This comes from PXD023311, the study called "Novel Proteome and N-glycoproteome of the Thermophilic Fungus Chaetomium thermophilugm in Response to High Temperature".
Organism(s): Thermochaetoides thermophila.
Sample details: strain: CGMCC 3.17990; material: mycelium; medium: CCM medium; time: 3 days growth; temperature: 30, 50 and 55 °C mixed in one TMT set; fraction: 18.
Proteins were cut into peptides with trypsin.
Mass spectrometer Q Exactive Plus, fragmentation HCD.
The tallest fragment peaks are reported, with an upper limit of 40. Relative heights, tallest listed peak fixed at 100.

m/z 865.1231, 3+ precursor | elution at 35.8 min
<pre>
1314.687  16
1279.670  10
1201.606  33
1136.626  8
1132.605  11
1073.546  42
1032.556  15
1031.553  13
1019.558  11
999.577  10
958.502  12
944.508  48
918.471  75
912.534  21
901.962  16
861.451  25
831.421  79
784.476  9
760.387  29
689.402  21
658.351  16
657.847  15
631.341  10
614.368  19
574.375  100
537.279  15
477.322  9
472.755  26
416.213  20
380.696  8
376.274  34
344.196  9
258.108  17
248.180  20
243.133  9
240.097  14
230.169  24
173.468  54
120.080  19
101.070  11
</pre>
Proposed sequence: (+229.16)-C(+57.02)QLEALEQLFTLGGDDPTK(+229.16) (0.99)
Chemical formula: C108[13C]8H187N25[15N]2O37S
Calculated mass: 2592.3511 Da
Mass error: -1.4 ppm
Matched intensity: 70%
Backbone bonds with an ion: 15 of 18
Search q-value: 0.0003
Protein: NmrA-like domain-containing protein (CTHT_0062230, G0SE31)
Species: Chaetomium thermophilum
Residues the ladder does not order: C1-L3, G14-D15
Annotation:
101.07,imm Q
120.08,imm F
230.17,cleaved tag
240.10,internal EQ-H2O
243.13,internal LE
258.11,internal EQ
376.27,y(1)
477.32,y(2)
574.38,y(3)
631.34,b(3)
689.40,y(4)
760.39,b(4)
831.42,b(5)
861.45,y(6)
918.47,y(7)
944.51,b(6)
1031.55,y(8)
1032.56,y(8) iso1
1073.55,b(7)
1132.61,y(9)
1201.61,b(8)
1279.67,y(10)
1314.69,b(9)